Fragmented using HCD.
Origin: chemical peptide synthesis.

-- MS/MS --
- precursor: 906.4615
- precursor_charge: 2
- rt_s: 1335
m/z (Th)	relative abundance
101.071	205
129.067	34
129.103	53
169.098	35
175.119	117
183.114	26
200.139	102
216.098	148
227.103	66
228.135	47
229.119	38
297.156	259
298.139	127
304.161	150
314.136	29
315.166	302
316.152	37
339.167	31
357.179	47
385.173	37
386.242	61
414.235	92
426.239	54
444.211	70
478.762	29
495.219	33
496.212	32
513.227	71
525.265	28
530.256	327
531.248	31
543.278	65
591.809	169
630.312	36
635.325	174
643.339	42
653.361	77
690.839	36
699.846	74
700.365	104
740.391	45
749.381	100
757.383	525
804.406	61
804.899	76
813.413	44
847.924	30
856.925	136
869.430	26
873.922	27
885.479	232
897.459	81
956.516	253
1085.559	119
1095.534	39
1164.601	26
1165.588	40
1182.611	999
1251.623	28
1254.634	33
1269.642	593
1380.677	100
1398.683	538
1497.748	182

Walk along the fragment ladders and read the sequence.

The precursor ion (m/z 906.4615, charge 2+) has a neutral mass of 1810.908 Da.

y fragments, read from the C-terminus, starting with one water and one proton (19.018):
y1 175.119: +156.101 = R
y2 304.161: +129.042 = E
y4 530.256: +226.095 = a gap that fits E + P (order open)
y5 643.339: +113.083 = L/I
y6 700.365: +57.026 = G
y7 757.383: +57.018 = G
y8 885.479: +128.096 = K
y9 956.516: +71.037 = A
y10 1085.559: +129.043 = E
y11 1182.611: +97.052 = P
y12 1269.642: +87.031 = S
y13 1398.683: +129.041 = E
y14 1497.748: +99.065 = V
From the final y ion to the whole peptide (MH+): 314.17 = a gap that fits K + W (order open)

From the N-terminus, the b series, with one proton (1.007) as its origin:
b ion 315.166: +314.159 = a gap that fits K + W (order open)
b ion 414.235: +99.069 = V
b ion 543.278: +129.043 = E
b ion 630.312: +87.034 = S

Partial sequence: [gap 314.159]VESPEAKGGL[gap 226.095]ER. L stands for leucine or isoleucine, which have the same mass.

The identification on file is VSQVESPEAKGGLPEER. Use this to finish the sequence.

The gap of 314.159 is VSQ, calculated 314.159.
The gap of 226.095 is PE, calculated 226.095.
Calculated mass 1810.906 Da; observed 1810.908 Da.

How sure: high
Peak labels: y_1 +R at 175.12; y_2 +E at 304.16; y_4 +PE at 530.26; y_5 +L at 643.34; y_6 +G at 700.37; y_7 +G at 757.38; y_8 +K at 885.48; y_9 +A at 956.52; y_9 2+ at 478.76; y_10 +E at 1085.56; y_11 +P at 1182.61; y_11 2+ at 591.81; y_12 +S at 1269.64; y_12 2+ at 635.33; y_13 +E at 1398.68; y_13 2+ at 699.85; y_14 +V at 1497.75; y_14 2+ at 749.38; y_15 2+ +Q at 813.41; y_16 2+ +S at 856.93; b_3 +VSQ at 315.17; b_4 +V at 414.24; b_5 +E at 543.28; b_6 +S at 630.31; y_4-NH3 at 513.23; y_11-H2O at 1164.60; y_11-NH3 at 1165.59; y_12-H2O at 1251.62; y_13-H2O at 1380.68; y_13-H2O 2+ at 690.84; y_15-H2O 2+ at 804.41; y_15-NH3 2+ at 804.90; y_16-H2O 2+ at 847.92; b_2-H2O at 169.10; b_3-H2O at 297.16; b_3-NH3 at 298.14; b_5-H2O at 525.27; b_11-NH3 at 1095.53; a_4 at 386.24; prec-H2O 2+ at 897.46; internal-AK at 200.14; internal-SQ at 216.10; internal-PE at 227.10; internal-QV at 228.14; internal-VE at 229.12; internal-ESP at 314.14; internal-VES at 316.15; internal-QVE-H2O at 339.17; internal-QVE at 357.18; internal-SPEA at 385.17; internal-SQVE at 444.21; immonium Q at 101.07